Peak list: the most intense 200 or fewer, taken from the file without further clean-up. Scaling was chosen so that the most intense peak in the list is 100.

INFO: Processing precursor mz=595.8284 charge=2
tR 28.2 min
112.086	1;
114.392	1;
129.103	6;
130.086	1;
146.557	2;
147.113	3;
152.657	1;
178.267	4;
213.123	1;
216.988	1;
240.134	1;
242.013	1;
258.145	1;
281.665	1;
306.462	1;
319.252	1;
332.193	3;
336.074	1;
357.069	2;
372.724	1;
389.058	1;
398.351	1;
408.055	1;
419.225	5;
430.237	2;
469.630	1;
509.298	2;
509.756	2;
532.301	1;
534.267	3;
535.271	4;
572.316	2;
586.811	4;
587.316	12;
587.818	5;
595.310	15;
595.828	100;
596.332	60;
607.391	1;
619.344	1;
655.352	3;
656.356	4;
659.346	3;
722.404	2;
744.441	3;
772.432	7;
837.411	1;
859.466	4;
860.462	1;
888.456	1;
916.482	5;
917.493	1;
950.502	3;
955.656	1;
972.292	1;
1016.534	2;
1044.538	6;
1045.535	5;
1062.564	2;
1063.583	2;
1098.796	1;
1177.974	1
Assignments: 147.11 y1 +K, 332.19 y3 +GQ, 419.23 y4 +S, 532.30 y5 +I, 619.34 y6 +S, 572.32 b5, 659.35 b6 +S, 772.43 b7 +I, 859.47 b8 +S, 430.24 b8++, 916.48 b9 +G, 1044.54 b10 +Q, 129.10 y1-H2O, 130.09 y1-NH3, 258.15 y2-NH3, 1016.53 y10-H2O, 744.44 a7, 587.32 parent-NH3++, 595.83 parent++, 112.09 imm. R-NH3, 587.82 parent-NH3++ 13C, 596.33 parent++ 13C, 860.46 b8 13C, 917.49 b9 13C, 1045.54 b10 13C
Best hit: RSISQSISGQK (very high, 99%)
PTMs: none
Molecular formula: C48H87N17O18
Calculated mass: 1189.6415 Da
Precursor mass error: +0.6 ppm
Share of listed intensity explained: 75%
Source protein: Transcriptional repressor p66-beta (GATAD2B, Q8WXI9)
Location: 583-593
Organism: Homo sapiens
Neutral mass: 1189.642 Da

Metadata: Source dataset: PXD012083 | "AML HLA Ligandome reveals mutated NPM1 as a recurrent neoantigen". This sample is of Homo sapiens origin. Sample conditions: clinical group: acute myeloid leukemia; extract: HLA-bound peptides (immunoprecipitation). Protease treatment was omitted before the peptides were measured. Fragmentation mode: HCD.